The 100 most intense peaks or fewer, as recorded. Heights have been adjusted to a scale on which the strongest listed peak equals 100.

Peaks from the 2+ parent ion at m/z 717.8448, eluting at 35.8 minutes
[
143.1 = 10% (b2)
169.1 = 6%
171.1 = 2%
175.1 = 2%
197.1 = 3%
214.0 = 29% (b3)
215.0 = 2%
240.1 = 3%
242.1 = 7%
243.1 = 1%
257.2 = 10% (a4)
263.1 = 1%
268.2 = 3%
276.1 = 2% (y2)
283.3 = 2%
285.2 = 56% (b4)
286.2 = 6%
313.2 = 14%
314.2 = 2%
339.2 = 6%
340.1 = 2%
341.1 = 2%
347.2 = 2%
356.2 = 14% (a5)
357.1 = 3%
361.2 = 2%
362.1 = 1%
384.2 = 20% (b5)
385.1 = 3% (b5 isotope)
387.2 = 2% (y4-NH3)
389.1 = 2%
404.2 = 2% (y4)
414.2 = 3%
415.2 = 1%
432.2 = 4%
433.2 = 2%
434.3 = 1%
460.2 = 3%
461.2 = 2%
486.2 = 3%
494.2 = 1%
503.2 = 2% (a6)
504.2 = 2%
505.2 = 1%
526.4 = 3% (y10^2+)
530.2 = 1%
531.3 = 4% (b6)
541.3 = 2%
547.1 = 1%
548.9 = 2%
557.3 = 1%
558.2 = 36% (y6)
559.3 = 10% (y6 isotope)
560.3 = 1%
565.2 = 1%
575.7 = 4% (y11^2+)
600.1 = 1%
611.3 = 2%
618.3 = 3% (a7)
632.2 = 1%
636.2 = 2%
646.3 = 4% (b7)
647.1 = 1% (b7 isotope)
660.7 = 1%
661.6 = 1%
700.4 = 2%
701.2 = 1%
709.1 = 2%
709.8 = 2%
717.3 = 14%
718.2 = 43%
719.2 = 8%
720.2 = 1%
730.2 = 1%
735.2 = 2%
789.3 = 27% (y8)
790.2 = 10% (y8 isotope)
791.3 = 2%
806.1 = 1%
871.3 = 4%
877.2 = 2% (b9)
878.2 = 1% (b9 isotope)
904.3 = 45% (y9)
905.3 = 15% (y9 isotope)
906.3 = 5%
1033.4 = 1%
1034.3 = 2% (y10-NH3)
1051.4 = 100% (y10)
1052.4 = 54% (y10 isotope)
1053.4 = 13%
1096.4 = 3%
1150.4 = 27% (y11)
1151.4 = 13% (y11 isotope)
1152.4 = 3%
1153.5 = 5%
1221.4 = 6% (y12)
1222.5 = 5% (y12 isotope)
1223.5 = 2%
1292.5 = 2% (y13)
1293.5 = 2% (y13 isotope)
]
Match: AAAAVFDAC(cam)PGGATR, probability 0.99
Modifications: carbamidomethylation on C9; Elemental formula: C60H95N19O20S; Theoretical neutral mass: 1433.6721 Da; Precursor error: +2.0 ppm; Intensity explained: 70%; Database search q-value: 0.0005; Precursor neutral mass: 1433.675 Da

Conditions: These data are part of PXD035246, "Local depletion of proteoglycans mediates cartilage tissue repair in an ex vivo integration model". Material from Sus scrofa domesticus was analysed. Sample details: material: articular cartilage explant; medium: SILAC DMEM with 10% dialyzed FBS, heavy arginine and lysine. The protease here was trypsin. Spectra were acquired by HCD fragmentation; the instrument was Orbitrap Fusion Lumos. Fragment masses are of low resolution, good to about 0.5 m/z.